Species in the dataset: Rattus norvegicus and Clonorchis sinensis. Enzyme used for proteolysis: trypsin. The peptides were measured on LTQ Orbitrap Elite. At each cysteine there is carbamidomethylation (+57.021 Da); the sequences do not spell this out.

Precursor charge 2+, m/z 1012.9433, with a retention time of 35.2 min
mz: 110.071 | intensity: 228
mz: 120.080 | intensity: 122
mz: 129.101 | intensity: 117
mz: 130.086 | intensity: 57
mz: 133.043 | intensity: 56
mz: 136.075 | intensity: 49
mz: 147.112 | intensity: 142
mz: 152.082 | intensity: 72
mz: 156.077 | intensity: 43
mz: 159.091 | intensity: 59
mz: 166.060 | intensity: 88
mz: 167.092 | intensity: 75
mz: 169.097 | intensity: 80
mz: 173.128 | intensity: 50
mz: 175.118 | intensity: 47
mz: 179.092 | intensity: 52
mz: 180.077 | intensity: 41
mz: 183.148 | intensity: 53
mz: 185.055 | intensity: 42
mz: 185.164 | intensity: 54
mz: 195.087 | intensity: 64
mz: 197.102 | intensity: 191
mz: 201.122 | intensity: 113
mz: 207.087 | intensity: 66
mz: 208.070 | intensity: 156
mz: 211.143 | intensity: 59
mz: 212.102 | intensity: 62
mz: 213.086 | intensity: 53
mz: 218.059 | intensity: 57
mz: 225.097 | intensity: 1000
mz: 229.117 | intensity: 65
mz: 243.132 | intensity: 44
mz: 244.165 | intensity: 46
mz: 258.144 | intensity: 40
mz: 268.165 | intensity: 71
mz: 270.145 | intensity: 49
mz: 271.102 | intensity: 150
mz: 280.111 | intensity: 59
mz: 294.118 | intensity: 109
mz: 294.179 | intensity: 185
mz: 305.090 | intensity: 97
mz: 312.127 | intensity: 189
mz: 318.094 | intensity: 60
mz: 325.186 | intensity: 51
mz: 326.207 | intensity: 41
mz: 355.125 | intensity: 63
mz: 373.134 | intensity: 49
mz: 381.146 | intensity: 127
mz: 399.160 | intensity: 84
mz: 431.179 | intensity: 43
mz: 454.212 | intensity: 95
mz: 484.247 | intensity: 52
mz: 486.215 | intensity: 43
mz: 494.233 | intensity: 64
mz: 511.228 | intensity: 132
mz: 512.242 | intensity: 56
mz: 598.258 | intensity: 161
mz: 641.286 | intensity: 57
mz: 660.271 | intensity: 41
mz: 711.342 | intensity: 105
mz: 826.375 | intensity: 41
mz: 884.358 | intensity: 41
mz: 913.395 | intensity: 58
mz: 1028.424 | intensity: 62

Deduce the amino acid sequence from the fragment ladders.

Since the precursor at m/z 1012.9433 has charge 2+, its neutral mass is 2023.872 Da.

The y-ion series, read from the C-terminus, with a start of 19.018 (water plus a proton):
y1 147.112: +128.094 = K
y2 294.179: +147.067 = F
y3 454.212: +160.033 = C(+57.02)
y4 511.228: +57.016 = G
y5 598.258: +87.030 = S
y6 711.342: +113.084 = L/I
y7 826.375: +115.033 = D
y8 913.395: +87.020 = S
y9 1028.424: +115.029 = D
Mass difference, last y ion to MH+: 996.46 = a gap (residues unknown)

We read the b series from the N-terminus, starting from a proton (1.007):
b2 225.097: +224.090 = a gap that may be H + S (this step gives no order)
b3 312.127: +87.030 = S
b4 399.160: +87.033 = S
b5 512.242: +113.082 = L/I
b6 641.286: +129.044 = E
b8 884.358: +243.072 = a gap that may be D + Q, or E + N (this step gives no order)

Across the two ladders, b 884.358 to the complement of y 1028.424: 113.10 = L/I

Reading, N- to C-terminus: [gap 224.090]SSLE[gap 243.072]LDSDLSGCFK (unresolved stretches are given as masses). Mass does not tell L from I, so L stands for either.

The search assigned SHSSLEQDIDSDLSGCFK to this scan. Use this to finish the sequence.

SH accounts for the 224.090 gap (calc. 224.091).
QD accounts for the 243.072 gap (calc. 243.086).
Whole peptide: calculated 2023.879 Da, measured 2023.872.

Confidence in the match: 0.99
Interpreted peaks: 147.112: y1, 294.179: y2, 454.212: y3, 511.228: y4, 598.258: y5, 711.342: y6, 826.375: y7, 913.395: y8, 1028.424: y9, 225.097: b2, 312.127: b3, 399.160: b4, 512.242: b5, 641.286: b6, 884.358: b8, 129.101: y1-18, 130.086: y1-17, 207.087: b2-18, 294.118: b3-18, 381.146: b4-18, 494.233: b5-18, 197.102: a2, 484.247: a5, 173.128: int SL-28, 201.122: int SL, 218.059: int GC, 229.117: int DI, 243.132: int LE, 258.144: int LSG, 305.090: int SGC, 373.134: int EQD, 486.215: int LEQD, 110.071: imm. H, 120.080: imm. F, 133.043: imm. C(cam)